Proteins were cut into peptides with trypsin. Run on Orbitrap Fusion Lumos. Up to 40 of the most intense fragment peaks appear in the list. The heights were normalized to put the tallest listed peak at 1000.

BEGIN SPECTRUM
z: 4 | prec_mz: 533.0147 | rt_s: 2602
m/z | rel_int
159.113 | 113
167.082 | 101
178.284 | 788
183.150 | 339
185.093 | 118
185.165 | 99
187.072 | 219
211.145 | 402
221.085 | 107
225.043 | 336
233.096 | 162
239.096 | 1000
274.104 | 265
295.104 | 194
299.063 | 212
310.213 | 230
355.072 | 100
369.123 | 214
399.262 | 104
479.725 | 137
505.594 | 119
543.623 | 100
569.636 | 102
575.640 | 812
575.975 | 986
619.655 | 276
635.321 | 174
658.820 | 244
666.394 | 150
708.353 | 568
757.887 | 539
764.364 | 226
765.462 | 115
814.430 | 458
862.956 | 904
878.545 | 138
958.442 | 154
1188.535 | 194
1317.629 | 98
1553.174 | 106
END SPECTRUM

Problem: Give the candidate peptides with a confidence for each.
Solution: SGEMPLVVKTEGHESLC[Carbamidomethyl]QK (99%)

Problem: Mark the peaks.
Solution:
* 575.98 = y15+++ iso1
* 862.96 = y15++
* 575.64 = y15+++
* 708.35 = y12++
* 757.89 = y13++
* 814.43 = y14++
* 211.15 = PL internal
* 183.15 = PL-CO internal
* 274.10 = b3
* 658.82 = y11++
* 310.21 = PLV internal
* 764.36 = y6
* 187.07 = GE internal
* 1188.54 = y10
* 635.32 = y5
* 958.44 = y8
* 479.73 = y8++
* 505.59 = y13+++